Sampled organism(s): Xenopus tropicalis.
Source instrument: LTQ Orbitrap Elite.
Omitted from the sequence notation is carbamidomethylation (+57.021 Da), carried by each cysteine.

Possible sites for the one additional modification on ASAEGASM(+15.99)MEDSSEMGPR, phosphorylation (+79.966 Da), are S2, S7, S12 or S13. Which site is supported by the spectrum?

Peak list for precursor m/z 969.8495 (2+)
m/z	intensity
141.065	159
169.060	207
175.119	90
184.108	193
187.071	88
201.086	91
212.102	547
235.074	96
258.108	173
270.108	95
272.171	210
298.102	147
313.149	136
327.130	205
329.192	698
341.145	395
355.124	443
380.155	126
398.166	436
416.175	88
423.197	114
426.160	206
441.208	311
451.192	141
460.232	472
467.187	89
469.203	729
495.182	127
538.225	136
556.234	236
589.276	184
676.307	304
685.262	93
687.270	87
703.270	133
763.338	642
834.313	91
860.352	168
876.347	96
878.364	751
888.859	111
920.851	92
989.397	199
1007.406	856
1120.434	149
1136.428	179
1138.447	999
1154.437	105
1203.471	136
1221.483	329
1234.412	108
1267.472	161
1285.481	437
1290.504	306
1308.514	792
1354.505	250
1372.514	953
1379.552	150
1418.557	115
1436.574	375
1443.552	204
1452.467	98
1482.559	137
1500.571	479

The fragment evidence, y12 at 1372.514, y13 at 1443.552 and y14 at 1500.571, agrees with S2 but not with S7. The modification must be on S2, not on S12, to fit y9 at 1007.406, y10 at 1138.447 and y12 at 1372.514. Judged by y9 at 1007.406, y10 at 1138.447 and y12 at 1372.514, the fit is to S2 and not to S13. The modification resides on S2; written in full, AS(+79.97)AEGASM(+15.99)MEDSSEMGPR.

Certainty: high, 90%
Competing matches: AS(+79.97)AEGASMM(+15.99)EDSSEMGPR (very low, 5%)
Fragment matches (top candidate): b2-98 (141.065) | int(EG-18) (169.060) | y1 (175.119) | int(EG) (187.071) | int(AE) (201.086) | b3-98 (212.102) | int(SM(+15.99)) (235.074) | int(AEG) (258.108) | y2 (272.171) | y3 (329.192) | b4-98 (341.145) | b5-98 (398.166) | y4 (460.232) | b6-98 (469.203) | b7-98 (556.234) | y5 (589.276) | y6 (676.307) | b8-98 (703.270) | y7 (763.338) | b9-98 (834.313) | y8-18 (860.352) | y8 (878.364) | prec-98(2+) (920.851) | y9-18 (989.397) | y9 (1007.406) | y10-18 (1120.434) | y10 (1138.447) | y11-64 (1221.483) | y11-18 (1267.472) | y11 (1285.481) | y12-64 (1308.514) | y12-18 (1354.505) | y12 (1372.514) | y13-64 (1379.552) | y14-64 (1436.574) | y13 (1443.552) | y14-18 (1482.559) | y14 (1500.571)